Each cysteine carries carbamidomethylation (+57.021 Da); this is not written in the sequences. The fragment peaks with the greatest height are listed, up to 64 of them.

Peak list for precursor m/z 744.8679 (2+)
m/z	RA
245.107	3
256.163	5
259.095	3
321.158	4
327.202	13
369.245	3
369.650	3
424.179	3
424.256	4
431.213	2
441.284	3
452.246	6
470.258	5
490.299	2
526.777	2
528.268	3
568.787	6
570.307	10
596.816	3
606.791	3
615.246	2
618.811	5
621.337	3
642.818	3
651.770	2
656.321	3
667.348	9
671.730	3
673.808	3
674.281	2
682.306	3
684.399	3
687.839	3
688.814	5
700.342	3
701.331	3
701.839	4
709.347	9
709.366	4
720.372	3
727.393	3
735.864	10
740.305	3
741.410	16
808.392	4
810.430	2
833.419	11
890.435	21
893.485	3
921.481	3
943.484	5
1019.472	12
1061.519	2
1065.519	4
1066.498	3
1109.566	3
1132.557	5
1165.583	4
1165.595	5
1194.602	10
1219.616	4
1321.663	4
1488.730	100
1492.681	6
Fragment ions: int(TSIE) 431.213 | b5-H2O 452.246 | b5 470.258 | y5 621.337 | b7 656.321 | y13-H2O++ 700.342 | y13++ 709.347 | prec-H2O++ 735.864 | y7 833.419 | y8 890.435 | y9 1019.472 | y10 1132.557 | b12 1194.602 | prec 1488.730
Putative peptide: APTSIEGPDGLRFE
Reliability: very strong
Modifications: none | Chemical formula: C65H101N17O23 | Precursor error: -2.9 ppm | Intensity explained: 50% | Bond coverage: 7 of 13 | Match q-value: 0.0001 | Source protein: Uncharacterized protein (CCNA_00499, A0A0H3C4U1) | Residues: 103-116 | Protein's organism: Caulobacter vibrioides | Neutral mass: 1487.721 Da | Cleavage: one end was not made by the enzyme | Order taken from the database: P2-S4, P8-D9, G10-R12, F13-E14

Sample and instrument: Source species: Caulobacter vibrioides NA1000. Conditions of this sample: strain: NA1000; medium: PYE. Protein digestion was performed with trypsin. The experiment used timsTOF Pro as its mass spectrometer.